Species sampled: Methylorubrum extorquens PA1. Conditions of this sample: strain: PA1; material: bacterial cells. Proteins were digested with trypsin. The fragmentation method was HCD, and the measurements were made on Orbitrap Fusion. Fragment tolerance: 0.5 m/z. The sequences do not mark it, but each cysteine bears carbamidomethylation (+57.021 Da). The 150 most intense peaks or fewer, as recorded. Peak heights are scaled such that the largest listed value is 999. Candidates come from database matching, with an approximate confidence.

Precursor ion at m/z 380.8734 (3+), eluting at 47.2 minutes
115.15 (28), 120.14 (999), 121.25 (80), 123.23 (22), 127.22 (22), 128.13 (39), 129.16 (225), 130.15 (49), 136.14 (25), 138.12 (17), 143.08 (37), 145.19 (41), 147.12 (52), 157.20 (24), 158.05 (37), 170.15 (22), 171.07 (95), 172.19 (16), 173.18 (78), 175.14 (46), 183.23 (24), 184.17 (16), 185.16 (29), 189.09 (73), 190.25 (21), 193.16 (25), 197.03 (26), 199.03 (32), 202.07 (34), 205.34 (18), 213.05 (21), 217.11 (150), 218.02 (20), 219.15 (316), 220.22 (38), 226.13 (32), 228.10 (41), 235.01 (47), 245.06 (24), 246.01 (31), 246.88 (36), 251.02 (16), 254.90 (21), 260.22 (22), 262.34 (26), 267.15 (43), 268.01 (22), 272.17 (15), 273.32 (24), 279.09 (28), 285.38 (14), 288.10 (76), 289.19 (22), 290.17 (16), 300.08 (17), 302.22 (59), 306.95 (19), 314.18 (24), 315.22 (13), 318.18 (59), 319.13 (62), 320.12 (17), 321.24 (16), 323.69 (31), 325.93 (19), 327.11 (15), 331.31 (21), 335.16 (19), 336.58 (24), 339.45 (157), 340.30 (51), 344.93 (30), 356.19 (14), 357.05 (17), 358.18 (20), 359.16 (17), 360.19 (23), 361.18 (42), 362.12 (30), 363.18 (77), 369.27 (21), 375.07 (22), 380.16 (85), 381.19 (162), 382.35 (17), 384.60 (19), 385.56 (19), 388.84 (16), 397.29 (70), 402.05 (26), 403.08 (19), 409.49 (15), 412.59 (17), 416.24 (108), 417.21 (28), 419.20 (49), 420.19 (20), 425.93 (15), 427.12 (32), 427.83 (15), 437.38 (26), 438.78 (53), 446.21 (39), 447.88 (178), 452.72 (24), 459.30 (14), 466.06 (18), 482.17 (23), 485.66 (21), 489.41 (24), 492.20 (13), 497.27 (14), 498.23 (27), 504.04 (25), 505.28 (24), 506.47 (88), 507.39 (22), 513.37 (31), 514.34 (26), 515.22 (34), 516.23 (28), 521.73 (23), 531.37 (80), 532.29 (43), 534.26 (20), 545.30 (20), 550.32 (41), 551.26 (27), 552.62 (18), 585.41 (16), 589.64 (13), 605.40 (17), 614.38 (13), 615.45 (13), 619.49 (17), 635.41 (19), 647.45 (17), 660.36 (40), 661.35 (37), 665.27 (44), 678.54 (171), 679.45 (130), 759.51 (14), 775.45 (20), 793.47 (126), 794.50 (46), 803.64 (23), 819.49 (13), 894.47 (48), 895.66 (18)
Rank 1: FVTDFDRLK (0.99)
Calculated mass: 1139.5975 Da; Precursor mass error: +0.8 ppm; Intensity explained: 37%; Cleavages seen: 7 of 8; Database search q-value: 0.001; Residues whose order the peaks leave open: F1-V2
Labelled peaks: 120.14 -> Imm-F; 219.15 -> a2; 129.16 -> y1-H2O; 447.88 -> y7^2+; 678.54 -> y5; 339.45 -> y5^2+; 793.47 -> y6; 416.24 -> y3; 531.37 -> y4; 147.12 -> y1; 894.47 -> y7; 794.50 -> y6 M+1; 417.21 -> y3 M+1; 260.22 -> y2; 895.66 -> y7 M+1